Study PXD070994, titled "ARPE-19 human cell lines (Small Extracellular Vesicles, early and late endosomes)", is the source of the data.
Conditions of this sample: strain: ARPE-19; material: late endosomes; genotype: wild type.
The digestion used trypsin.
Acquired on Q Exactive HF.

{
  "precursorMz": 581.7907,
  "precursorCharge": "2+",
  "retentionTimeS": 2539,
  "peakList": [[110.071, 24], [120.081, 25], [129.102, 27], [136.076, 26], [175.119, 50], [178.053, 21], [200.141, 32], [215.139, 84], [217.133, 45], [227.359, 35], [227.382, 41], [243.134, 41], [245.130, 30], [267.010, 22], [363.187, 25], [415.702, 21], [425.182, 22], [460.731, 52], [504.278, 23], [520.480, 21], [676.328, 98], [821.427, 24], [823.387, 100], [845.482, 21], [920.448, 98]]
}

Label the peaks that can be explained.
175.119 (y1 +R); 504.278 (y4 +VTE); 676.328 (y6 +GD); 823.387 (y7 +F); 920.448 (y8 +P); 460.731 (y8++); 243.134 (b2 +LE); 215.139 (a2); 217.133 (int(PF-CO)); 245.130 (int(PF)); 120.081 (immonium F)

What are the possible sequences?
1) LEPFGDVTER, confident

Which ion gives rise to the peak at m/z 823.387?
Peak at m/z 823.387, assigned y7: the last 7 residues (FGDVTER), charge 1+.